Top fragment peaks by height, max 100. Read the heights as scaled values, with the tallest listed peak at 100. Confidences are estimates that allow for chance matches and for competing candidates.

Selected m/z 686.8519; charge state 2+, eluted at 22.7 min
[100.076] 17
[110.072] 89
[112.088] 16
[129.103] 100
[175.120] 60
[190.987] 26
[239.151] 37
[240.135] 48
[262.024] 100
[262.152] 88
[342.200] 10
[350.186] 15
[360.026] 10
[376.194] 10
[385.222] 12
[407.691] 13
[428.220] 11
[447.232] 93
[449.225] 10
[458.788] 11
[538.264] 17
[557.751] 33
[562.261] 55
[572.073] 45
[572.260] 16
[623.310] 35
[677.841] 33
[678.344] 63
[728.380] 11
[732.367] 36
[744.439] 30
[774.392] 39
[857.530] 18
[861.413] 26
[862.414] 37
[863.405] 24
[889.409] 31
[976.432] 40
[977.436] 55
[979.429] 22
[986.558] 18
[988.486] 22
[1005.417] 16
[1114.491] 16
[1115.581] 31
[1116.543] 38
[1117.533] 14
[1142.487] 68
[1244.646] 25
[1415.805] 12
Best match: QKQVDHVFSER
P(correct): 99%
Other contenders: none found
Formula: C59H93N19O19
Calculated monoisotopic mass: 1371.6895 Da
Explained intensity: 31%
Source protein: cAMP-dependent protein kinase catalytic subunit (PF3D7_0934800, Q7K6A0)
Order not fixed by the main ion series: H6-V7, F8-E10
Fragment annotation:
m/z 110.072: imm. H
m/z 112.088: imm. R-NH3
m/z 175.120: y_1
m/z 239.151: b_2-H2O
m/z 240.135: b_2-NH3
m/z 385.222: b_3
m/z 538.264: y_4
m/z 677.841: p-H2O(2+)
m/z 678.344: p-NH3(2+)
m/z 774.392: y_6
m/z 889.409: y_7
m/z 988.486: y_8
m/z 1116.543: y_9
m/z 1244.646: y_10

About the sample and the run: This sample is of Plasmodium falciparum 3D7 origin. Conditions of this sample: strain: 3D7. Enzyme used for proteolysis: trypsin. The spectra come from Q Exactive HF-X, and fragmentation was by HCD.